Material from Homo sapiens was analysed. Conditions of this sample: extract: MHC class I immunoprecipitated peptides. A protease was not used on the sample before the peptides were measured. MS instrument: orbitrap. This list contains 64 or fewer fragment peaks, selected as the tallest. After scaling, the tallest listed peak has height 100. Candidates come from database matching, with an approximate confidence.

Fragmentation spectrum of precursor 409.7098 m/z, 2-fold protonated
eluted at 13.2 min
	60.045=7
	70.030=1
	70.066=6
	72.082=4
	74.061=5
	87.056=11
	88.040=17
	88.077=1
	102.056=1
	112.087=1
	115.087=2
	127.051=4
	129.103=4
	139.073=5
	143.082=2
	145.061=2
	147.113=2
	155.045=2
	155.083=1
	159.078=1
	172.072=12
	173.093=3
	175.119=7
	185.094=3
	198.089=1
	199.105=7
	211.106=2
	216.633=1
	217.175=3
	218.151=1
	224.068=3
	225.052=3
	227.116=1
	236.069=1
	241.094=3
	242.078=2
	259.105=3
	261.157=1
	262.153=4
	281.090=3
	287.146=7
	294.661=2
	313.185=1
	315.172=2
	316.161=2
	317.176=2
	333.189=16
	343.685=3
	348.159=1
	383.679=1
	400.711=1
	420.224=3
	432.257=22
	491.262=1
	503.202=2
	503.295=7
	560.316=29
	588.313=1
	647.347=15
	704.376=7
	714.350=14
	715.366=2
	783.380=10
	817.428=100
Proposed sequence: NGSGAVSAR [very high, 99%]
Mods: none
Formula: C31H55N13O13
Precursor error: +1.0 ppm
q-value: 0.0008
From protein: Syntaxin-binding protein 3 (STXBP3, O00186)
Position in protein: 506-514
Observed mass: 817.405 Da
Order not fixed by the main ion series: S7-A8
Annotation: 60.045 S immonium; 72.082 V immonium; 87.056 a1; 112.087 R-NH3 immonium; 155.045 b2-NH3; 172.072 b2; 175.119 y1; 216.633 y4^2; 241.094 b3-H2O; 242.078 b3-NH3; 259.105 b3; 316.161 y3-NH3; 333.189 y3; 343.685 y8-H2O^2; 432.257 y4; 503.295 y5; 560.316 y6; 647.347 y7; 704.376 y8